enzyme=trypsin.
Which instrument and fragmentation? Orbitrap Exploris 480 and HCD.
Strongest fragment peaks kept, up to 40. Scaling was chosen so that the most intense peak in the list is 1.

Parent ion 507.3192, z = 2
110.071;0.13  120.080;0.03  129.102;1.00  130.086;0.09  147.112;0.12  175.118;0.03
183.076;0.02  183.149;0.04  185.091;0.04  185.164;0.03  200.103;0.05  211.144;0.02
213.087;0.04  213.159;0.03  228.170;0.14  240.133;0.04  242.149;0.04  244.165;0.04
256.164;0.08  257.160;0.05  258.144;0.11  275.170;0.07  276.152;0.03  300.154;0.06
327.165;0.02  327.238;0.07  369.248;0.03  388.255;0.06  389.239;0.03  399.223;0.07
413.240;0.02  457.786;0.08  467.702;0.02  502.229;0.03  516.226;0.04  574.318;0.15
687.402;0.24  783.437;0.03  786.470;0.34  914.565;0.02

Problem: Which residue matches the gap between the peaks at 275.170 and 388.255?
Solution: A residue mass of 113.084, that of leucine or isoleucine (L/I), matches the observed gap of 113.085.

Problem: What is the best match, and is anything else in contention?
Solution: VKVIGEIQK
Probability: 99%

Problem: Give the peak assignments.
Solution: 129.102 is y1-H2O+ | 130.086 is y1-NH3+ | 147.112 is y1+ | 185.164 is internal-VI-CO | 211.144 is b2-NH3+ | 213.159 is internal-VI | 228.170 is b2+ | 242.149 is internal-IQ | 257.160 is y2-H2O+ | 258.144 is y2-NH3+ | 275.170 is y2+ | 300.154 is internal-IGE | 327.238 is b3+ | 388.255 is y3+ | 399.223 is internal-VIGE | 413.240 is internal-IGEI | 457.786 is y8++ | 574.318 is y5+ | 687.402 is y6+ | 786.470 is y7+ | 914.565 is y8+

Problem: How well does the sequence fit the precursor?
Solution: The calculated m/z is 507.3213, so the error is -4.2 ppm.

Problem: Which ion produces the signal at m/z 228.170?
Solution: The signal at m/z 228.170 corresponds to b2+, namely the first 2 residues (VK), charge 1+.

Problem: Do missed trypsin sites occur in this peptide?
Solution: Number missed: 1, directly after K2.